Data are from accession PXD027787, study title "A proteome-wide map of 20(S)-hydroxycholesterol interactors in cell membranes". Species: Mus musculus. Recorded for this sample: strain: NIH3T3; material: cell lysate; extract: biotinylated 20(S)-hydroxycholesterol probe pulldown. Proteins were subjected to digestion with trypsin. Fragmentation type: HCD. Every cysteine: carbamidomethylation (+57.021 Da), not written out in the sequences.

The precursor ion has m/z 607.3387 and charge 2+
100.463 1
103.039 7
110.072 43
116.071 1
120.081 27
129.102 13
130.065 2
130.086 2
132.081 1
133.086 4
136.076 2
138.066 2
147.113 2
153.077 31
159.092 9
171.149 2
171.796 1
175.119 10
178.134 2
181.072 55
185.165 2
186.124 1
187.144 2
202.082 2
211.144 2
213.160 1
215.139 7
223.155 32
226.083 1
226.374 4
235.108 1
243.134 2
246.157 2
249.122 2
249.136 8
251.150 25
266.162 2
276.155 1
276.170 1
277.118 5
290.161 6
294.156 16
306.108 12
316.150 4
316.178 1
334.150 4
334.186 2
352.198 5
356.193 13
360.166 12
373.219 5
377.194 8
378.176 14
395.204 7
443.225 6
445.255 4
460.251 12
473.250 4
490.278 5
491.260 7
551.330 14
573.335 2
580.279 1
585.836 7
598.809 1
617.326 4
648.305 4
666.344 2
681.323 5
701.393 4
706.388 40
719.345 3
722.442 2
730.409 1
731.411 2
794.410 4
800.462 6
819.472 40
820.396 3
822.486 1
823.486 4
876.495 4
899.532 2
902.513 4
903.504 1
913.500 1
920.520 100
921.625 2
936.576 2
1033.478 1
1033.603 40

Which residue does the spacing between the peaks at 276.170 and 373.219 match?
The residue mass of proline (P) is 97.053, which matches the gap of 97.049.

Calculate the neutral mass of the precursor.
With 1.00728 as the proton mass, (m/z − 1.00728) × 2 = 1212.663 Da.

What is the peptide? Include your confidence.
[Carbamyl]-HITLVFSPTR (confidence 90%)

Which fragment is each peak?
imm H 110.072, imm F 120.081, a1 153.077, y1 175.119, b1 181.072, int. LV-CO 185.165, int. IT-CO 187.144, int. LV 213.160, int. IT 215.139, int. FS 235.108, a2 266.162, y2 276.170, b2 294.156, y3-NH3 356.193, y3 373.219, b3-H2O 377.194, b3 395.204, y4-NH3 443.225, y4 460.251, b4-H2O 490.278, y6 706.388, y7 819.472, y8-H2O 902.513, y8 920.520, y9 1033.603

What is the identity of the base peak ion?
The ion at m/z 920.520 is y8, corresponding to the last 8 residues (TLVFSPTR), charge 1+.

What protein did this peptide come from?
BOS complex subunit NOMO1 (Nomo1, Q6GQT9), residues 1132 to 1141.